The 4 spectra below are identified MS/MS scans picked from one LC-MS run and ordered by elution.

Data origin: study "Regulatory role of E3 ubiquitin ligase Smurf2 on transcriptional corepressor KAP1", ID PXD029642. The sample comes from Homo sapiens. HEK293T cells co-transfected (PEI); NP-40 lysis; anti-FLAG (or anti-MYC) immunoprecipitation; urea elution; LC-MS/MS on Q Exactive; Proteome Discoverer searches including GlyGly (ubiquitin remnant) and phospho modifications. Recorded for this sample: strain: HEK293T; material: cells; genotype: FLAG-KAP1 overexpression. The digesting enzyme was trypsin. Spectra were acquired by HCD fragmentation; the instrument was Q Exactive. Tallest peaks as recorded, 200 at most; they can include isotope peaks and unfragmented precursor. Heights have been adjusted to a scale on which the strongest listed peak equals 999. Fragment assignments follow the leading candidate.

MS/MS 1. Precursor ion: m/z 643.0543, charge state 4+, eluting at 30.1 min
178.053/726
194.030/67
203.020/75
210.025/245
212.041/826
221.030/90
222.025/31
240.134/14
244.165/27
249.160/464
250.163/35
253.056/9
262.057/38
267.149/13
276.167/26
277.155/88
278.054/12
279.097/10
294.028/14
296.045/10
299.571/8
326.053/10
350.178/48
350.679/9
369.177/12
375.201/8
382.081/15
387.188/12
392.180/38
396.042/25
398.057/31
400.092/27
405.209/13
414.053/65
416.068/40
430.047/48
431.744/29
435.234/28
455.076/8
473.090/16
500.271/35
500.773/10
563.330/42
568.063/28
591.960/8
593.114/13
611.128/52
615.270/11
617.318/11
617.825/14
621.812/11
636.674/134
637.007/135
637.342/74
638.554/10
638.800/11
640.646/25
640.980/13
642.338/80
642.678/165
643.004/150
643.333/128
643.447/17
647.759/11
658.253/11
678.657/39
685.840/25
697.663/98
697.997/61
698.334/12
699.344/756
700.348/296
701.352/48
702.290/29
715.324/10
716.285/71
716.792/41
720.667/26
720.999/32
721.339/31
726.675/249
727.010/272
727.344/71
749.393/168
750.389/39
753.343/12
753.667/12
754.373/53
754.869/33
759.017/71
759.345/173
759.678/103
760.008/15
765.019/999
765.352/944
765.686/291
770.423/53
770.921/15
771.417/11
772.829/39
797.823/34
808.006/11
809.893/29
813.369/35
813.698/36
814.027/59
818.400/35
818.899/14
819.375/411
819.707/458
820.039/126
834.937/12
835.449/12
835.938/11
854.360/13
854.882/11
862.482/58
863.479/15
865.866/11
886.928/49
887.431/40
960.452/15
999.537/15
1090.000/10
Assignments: [(249.16, "a2"), (250.16, "a2 isotope"), (277.16, "b2"), (279.10, "internal YD"), (375.20, "y6 2+"), (392.18, "b3"), (431.74, "y7 2+"), (435.23, "y3"), (500.27, "y8 2+"), (500.77, "y8 2+ isotope"), (563.33, "y4"), (621.81, "y10 2+"), (638.55, "precursor-H2O 4+"), (638.80, "precursor-NH3 4+"), (640.65, "y15 3+"), (640.98, "y15 3+ isotope"), (678.66, "y16 3+"), (685.84, "y11 2+"), (697.66, "y17 3+"), (698.00, "y17 3+ isotope"), (698.33, "y17 3+ 2nd isotope"), (726.68, "y18 3+"), (727.01, "y18 3+ isotope"), (727.34, "y18 3+ 2nd isotope"), (749.39, "y6"), (754.37, "y12 2+"), (754.87, "y12 2+ isotope"), (765.02, "y19 3+"), (765.35, "y19 3+ isotope"), (765.69, "y19 3+ 2nd isotope"), (809.89, "y13-NH3 2+"), (818.40, "y13 2+"), (818.90, "y13 2+ isotope"), (819.38, "y20 3+"), (819.71, "y20 3+ isotope"), (820.04, "y20 3+ 2nd isotope"), (854.36, "b14 2+"), (862.48, "y7"), (863.48, "y7 isotope"), (886.93, "y14 2+"), (887.43, "y14 2+ isotope"), (960.45, "y15 2+"), (999.54, "y8")]
ID: LYDSGNFHQHQNEHIGEKPYR - 99%
Modifications: none
Calculated mass: 2568.1894 Da
Backbone bonds with an ion: 16 of 20
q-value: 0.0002
Observed mass: 2568.188 Da

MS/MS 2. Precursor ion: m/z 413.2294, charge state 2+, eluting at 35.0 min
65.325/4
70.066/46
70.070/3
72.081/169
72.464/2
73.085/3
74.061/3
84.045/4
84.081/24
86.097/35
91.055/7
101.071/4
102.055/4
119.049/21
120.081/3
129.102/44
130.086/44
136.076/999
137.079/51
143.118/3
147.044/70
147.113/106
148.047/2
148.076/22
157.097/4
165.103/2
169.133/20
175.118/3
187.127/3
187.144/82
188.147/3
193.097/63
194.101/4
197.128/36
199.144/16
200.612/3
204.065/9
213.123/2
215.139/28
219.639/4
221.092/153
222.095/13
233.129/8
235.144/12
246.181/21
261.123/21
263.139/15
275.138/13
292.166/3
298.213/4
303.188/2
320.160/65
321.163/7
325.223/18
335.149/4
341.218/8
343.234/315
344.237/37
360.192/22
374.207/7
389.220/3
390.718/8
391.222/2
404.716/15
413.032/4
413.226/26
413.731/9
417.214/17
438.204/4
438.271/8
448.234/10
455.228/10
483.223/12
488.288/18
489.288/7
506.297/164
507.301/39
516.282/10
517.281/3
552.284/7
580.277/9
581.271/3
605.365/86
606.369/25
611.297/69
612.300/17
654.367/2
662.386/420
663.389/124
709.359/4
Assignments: [(70.07, "imm(P)"), (72.08, "imm(V)"), (73.09, "imm(V) isotope"), (84.08, "imm(K-NH3)"), (129.10, "y1-H2O"), (130.09, "y1-NH3"), (136.08, "imm(Y)"), (137.08, "imm(Y) isotope"), (147.11, "y1"), (157.10, "internal GV"), (169.13, "internal PV-CO"), (193.10, "a2"), (194.10, "a2 isotope"), (197.13, "internal PV"), (221.09, "b2"), (222.10, "b2 isotope"), (233.13, "internal YP-CO"), (235.14, "internal VY-CO"), (246.18, "y2"), (261.12, "internal YP"), (263.14, "internal VY"), (292.17, "a3"), (303.19, "y5 2+"), (320.16, "b3"), (321.16, "b3 isotope"), (325.22, "y3-H2O"), (343.23, "y3"), (344.24, "y3 isotope"), (360.19, "internal VYP"), (404.72, "precursor-NH3 2+"), (413.23, "precursor 2+"), (413.73, "precursor 2+ isotope"), (417.21, "internal GVYP"), (455.23, "a4"), (483.22, "b4"), (488.29, "y4-H2O"), (489.29, "y4-H2O isotope"), (506.30, "y4"), (507.30, "y4 isotope"), (552.28, "a5"), (580.28, "b5"), (605.37, "y5"), (606.37, "y5 isotope"), (662.39, "y6"), (663.39, "y6 isotope")]
ID: YGVYPVK - 99%
Modifications: none
Calculated mass: 824.4432 Da
Backbone bonds with an ion: 6 of 6
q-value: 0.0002
From protein: Zinc finger protein 738 (ZNF738, Q8NE65)
Observed mass: 824.444 Da

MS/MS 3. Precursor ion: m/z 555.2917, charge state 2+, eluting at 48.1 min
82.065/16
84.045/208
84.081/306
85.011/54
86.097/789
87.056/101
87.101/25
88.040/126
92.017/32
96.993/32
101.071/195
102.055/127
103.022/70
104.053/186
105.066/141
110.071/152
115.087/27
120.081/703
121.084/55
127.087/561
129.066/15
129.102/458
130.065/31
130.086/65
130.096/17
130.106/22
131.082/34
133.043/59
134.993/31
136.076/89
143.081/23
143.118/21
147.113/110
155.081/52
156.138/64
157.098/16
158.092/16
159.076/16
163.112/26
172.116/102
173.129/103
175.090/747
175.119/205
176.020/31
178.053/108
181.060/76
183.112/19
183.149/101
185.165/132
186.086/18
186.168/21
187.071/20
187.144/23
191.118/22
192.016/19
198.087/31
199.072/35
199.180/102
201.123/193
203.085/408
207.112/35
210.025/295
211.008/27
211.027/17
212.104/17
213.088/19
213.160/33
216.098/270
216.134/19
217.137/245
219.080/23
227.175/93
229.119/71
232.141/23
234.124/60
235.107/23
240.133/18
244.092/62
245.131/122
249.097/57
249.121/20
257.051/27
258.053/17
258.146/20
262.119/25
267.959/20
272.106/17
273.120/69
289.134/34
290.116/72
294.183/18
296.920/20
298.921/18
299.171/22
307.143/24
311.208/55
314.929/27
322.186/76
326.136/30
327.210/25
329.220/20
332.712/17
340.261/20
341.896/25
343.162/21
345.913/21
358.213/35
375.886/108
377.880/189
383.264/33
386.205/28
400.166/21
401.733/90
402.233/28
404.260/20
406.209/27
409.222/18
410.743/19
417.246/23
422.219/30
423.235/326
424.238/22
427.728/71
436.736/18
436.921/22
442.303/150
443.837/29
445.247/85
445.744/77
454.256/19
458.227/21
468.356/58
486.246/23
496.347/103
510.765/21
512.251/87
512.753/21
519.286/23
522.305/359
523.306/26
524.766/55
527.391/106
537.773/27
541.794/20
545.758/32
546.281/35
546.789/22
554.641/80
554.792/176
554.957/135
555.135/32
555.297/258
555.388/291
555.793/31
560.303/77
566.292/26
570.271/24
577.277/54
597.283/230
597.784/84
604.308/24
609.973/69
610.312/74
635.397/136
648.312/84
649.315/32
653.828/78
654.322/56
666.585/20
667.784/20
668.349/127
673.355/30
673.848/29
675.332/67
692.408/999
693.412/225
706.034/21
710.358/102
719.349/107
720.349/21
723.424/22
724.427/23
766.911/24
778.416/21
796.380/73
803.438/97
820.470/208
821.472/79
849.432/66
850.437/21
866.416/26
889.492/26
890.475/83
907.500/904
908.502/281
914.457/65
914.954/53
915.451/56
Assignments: [(84.05, "imm(Q-NH3)"), (86.10, "imm(L/I)"), (87.10, "imm(L/I) isotope"), (101.07, "imm(Q)"), (104.05, "imm(M)"), (120.08, "imm(F)"), (121.08, "imm(F) isotope"), (158.09, "y1-NH3"), (173.13, "internal VT-CO"), (175.09, "a2"), (175.12, "y1"), (183.11, "internal VT-H2O"), (185.17, "internal LV-CO"), (186.09, "internal QG"), (186.17, "internal LV-CO isotope"), (198.09, "internal SQ-H2O"), (201.12, "internal VT"), (203.09, "b2"), (213.16, "internal LV"), (216.10, "internal SQ"), (219.08, "internal MS"), (262.12, "a3"), (272.11, "b3-H2O"), (273.12, "internal SQG"), (290.12, "b3"), (299.17, "internal QGL"), (322.19, "y2"), (386.21, "internal SQGL"), (400.17, "b4-H2O"), (401.73, "y7-H2O 2+"), (402.23, "y7-H2O 2+ isotope"), (406.21, "y3-NH3"), (423.24, "y3"), (424.24, "y3 isotope"), (445.25, "y8-H2O 2+"), (445.74, "y8-H2O 2+ isotope"), (454.26, "y8 2+"), (510.77, "y9-H2O 2+"), (522.31, "y4"), (523.31, "y4 isotope"), (546.28, "precursor-H2O 2+"), (570.27, "b6-H2O"), (692.41, "y6"), (693.41, "y6 isotope"), (803.44, "y7-NH3"), (820.47, "y7"), (821.47, "y7 isotope"), (889.49, "y8-H2O"), (890.48, "y8-NH3"), (907.50, "y8"), (908.50, "y8 isotope")]
ID: AMSQGLVTFR - 99%
Modifications: none
Calculated mass: 1108.5699 Da
Backbone bonds with an ion: 7 of 9
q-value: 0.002
From protein: Zinc finger protein 527 (ZNF527, Q8NB42)
Observed mass: 1108.569 Da

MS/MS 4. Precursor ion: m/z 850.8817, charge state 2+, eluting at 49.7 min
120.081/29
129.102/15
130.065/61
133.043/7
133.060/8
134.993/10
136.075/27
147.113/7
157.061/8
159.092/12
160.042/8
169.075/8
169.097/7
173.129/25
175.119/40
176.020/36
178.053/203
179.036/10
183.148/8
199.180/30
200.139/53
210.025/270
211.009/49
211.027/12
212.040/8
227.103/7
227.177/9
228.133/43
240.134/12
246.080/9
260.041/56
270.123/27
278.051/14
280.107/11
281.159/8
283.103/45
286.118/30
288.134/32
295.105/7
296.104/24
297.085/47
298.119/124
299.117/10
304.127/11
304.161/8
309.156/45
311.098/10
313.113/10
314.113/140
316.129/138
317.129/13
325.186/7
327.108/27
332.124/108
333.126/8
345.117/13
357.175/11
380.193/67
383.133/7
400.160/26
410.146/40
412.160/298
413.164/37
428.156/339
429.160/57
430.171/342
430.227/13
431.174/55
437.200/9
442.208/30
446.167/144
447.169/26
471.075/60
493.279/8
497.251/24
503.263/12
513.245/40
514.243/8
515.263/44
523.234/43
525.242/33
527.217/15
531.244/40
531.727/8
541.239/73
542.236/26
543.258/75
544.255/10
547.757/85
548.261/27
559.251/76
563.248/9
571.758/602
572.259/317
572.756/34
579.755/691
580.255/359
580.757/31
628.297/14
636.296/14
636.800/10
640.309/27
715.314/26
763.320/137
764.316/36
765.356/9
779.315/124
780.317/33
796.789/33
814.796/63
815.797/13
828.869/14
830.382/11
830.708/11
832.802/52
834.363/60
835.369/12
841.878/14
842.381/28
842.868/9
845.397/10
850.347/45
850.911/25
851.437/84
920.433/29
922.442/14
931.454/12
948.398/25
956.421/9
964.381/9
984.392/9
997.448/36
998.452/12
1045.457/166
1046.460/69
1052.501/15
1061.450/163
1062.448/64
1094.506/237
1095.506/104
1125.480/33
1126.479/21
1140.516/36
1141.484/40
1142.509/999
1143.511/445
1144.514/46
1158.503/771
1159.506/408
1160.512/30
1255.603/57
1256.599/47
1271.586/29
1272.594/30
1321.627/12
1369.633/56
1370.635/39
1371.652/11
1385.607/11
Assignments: [(133.04, "imm(C(cam))"), (159.09, "imm(W)"), (175.12, "y1"), (240.13, "internal APA"), (304.13, "a2"), (304.16, "y2"), (309.16, "internal PPN"), (314.11, "b2-H2O"), (325.19, "internal NLP"), (332.12, "b2"), (333.13, "b2 isotope"), (380.19, "internal PPNA"), (428.16, "b3-H2O"), (429.16, "b3-H2O isotope"), (446.17, "b3"), (447.17, "b3 isotope"), (523.23, "y9 2+"), (541.24, "b4-H2O"), (559.25, "b4"), (563.25, "y10-NH3 2+"), (571.76, "y10 2+"), (572.26, "y10 2+ isotope"), (572.76, "y10 2+ 2nd isotope"), (628.30, "y11 2+"), (763.32, "y6"), (834.36, "y7"), (835.37, "y7 isotope"), (841.88, "precursor-H2O 2+"), (920.43, "b8-H2O"), (948.40, "y8"), (1045.46, "y9"), (1046.46, "y9 isotope"), (1125.48, "y10-NH3"), (1126.48, "y10-NH3 isotope"), (1142.51, "y10"), (1143.51, "y10 isotope"), (1144.51, "y10 2nd isotope"), (1255.60, "y11"), (1256.60, "y11 isotope"), (1369.63, "y12"), (1370.64, "y12 isotope")]
ID: EW[+15.9949]NLPPNAPAC[+57.0215]MER - 98%
Modifications: oxidation on W2 and carbamidomethylation on C11
Calculated mass: 1699.7447 Da
Backbone bonds with an ion: 9 of 13
From protein: Methylosome protein WDR77 (WDR77, Q9BQA1)
Observed mass: 1699.749 Da